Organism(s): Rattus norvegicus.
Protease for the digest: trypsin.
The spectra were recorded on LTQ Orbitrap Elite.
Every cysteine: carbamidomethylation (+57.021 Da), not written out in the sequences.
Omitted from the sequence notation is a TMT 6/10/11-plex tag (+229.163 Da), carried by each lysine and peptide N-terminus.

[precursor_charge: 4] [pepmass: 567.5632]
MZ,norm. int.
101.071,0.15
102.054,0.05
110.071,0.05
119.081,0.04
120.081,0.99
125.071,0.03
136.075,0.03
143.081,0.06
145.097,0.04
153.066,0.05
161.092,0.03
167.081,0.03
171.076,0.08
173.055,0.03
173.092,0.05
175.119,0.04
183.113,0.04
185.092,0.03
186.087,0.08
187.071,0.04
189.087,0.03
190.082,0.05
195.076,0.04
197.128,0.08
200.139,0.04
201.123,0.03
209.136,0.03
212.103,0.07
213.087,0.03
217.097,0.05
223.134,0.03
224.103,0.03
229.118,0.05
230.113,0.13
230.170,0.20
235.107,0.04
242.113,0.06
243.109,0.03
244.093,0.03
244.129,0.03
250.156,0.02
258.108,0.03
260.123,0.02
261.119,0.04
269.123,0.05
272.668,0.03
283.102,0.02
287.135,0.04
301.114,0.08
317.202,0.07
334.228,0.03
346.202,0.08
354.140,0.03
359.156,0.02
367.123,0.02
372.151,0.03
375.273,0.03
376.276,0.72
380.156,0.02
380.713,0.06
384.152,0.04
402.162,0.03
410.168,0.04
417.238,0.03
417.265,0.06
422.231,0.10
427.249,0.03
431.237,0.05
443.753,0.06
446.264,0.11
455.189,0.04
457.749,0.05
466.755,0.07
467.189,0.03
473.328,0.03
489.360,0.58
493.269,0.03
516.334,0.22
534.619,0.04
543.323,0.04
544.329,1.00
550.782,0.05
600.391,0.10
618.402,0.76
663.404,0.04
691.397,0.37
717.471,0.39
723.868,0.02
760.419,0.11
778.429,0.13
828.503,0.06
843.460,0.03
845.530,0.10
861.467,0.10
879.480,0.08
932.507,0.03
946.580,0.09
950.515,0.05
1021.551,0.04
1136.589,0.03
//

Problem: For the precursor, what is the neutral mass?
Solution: Subtract 1.00728 from the m/z and multiply the result by 4: 2266.224 Da.

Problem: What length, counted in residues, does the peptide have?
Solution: It has 17 residues.

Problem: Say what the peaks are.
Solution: y(1) +K = 376.276, y(2) +I = 489.360, y(3) +E = 618.402, y(4) +V = 717.471, y(5) +Q = 845.530, y(6) +T = 946.580, b(1) +S = 317.202, b(3) +QV = 544.329, b(4) +F = 691.397, b(5) +S = 778.429, b(6) +T = 879.480, b(7) +A = 950.515, b(8) +A = 1021.551, y(3)-H2O = 600.391, y(5)-NH3 = 828.503, b(2)-H2O = 427.249, b(5)-H2O = 760.419, b(6)-H2O = 861.467, b(7)-H2O = 932.507, a(2) = 417.265, a(3) = 516.334, a(4) = 663.404, AA internal = 143.081, TA-CO internal = 145.097, ST-CO internal = 161.092, ST-H2O internal = 171.076, DG internal = 173.055, TA internal = 173.092, GQ internal = 186.087, AD internal = 187.071, ST internal = 189.087, VE-CO internal = 201.123, QT-H2O internal = 212.103, FS-H2O internal = 217.097, VE internal = 229.118, QT internal = 230.113, FS internal = 235.107, STA-H2O internal = 242.113, ADG internal = 244.093, TAA internal = 244.129, AAD internal = 258.108, STA internal = 260.123, GQT-H2O internal = 269.123, GQT internal = 287.135, DGQ internal = 301.114, TAAD internal = 359.156, ADGQ internal = 372.151, DGQT internal = 402.162, immonium Q = 101.071, immonium E = 102.054, immonium F = 120.081, tag ion = 230.170

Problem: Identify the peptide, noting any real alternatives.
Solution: SQVFSTAADGQTQVEIK
Probability correct: 99%

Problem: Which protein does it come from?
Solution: Stress-70 protein, mitochondrial (Hspa9, P48721), residues 469 to 485.

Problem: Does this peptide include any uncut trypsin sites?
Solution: Zero.

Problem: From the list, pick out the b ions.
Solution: b1, b3, b4, b5, b6, b7 and b8.